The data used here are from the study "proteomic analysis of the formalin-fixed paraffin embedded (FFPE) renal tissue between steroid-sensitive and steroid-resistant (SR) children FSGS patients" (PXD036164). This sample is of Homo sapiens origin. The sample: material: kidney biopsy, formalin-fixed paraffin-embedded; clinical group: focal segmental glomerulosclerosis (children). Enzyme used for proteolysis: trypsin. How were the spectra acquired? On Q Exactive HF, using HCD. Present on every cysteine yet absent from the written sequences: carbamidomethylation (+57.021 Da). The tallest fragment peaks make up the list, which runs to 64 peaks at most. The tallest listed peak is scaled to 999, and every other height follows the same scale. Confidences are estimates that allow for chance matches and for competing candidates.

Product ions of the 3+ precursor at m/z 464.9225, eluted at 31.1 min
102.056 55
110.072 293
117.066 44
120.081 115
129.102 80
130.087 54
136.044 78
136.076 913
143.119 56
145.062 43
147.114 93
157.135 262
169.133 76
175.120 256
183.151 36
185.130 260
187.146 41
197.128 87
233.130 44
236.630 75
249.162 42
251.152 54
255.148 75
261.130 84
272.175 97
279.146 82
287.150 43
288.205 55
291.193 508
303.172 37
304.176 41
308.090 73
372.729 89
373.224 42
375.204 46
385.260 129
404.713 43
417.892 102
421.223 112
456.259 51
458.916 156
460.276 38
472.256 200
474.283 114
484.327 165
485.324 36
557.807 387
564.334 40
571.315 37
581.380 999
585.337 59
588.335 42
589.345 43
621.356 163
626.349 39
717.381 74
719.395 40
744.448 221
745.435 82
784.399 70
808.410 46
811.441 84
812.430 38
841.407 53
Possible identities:
1. [Formyl]-IHFRPELPAER [0.65]
2. anything else [0.35]
Measured neutral mass: 1391.746 Da
Fragment ions:
102.056 → imm E
110.072 → imm H
120.081 → imm F
175.120 → y(1)
236.630 → y(4)^2+
251.152 → a(2)
261.130 → b(2)-H2O
279.146 → b(2)
375.204 → y(3)
404.713 → b(6)^2+
417.892 → y(10)^3+
458.916 → prec-H2O^3+
472.256 → y(4)
557.807 → y(9)^2+
585.337 → y(5)
626.349 → y(10)^2+
808.410 → b(6)
811.441 → y(7)